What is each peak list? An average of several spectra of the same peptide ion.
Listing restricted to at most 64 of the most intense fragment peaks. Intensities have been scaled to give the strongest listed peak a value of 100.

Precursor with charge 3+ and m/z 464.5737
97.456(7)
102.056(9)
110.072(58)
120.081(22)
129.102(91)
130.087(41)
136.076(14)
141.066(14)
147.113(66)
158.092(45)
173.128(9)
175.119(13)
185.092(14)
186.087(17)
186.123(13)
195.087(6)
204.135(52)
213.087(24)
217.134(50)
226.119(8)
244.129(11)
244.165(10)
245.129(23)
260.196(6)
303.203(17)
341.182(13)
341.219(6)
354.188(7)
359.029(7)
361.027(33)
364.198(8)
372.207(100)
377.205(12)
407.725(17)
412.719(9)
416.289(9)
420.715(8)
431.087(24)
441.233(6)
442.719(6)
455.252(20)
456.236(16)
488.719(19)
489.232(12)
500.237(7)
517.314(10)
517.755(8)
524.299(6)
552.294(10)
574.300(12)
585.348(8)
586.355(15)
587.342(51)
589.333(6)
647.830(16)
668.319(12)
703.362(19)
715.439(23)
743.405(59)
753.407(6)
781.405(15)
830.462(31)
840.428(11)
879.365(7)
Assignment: PFIGHHN(deam)GDIVGK (0.99)
Formula: C63H94N18O18; Calculated monoisotopic mass: 1390.6993 Da; Matched intensity: 42%; Backbone bonds with an ion: 9 of 12; Taxon: Escherichia coli
What each peak is:
129.102	y1-H2O+
147.113	y1+
110.072	imm(H)
204.135	y2+
217.134	a2+
130.087	y1-NH3+
245.129	b2+
120.081	imm(F)
488.719	b9++
703.362	y7+
303.203	y3+
647.830	y12++
186.123	y2-H2O+
574.300	y11++
840.428	y8+
552.294	b5+
416.289	y4+
517.755	y10++
420.715	y8++
524.299	a5+

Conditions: Organism of origin: Escherichia coli. Fragmentation mode: HCD.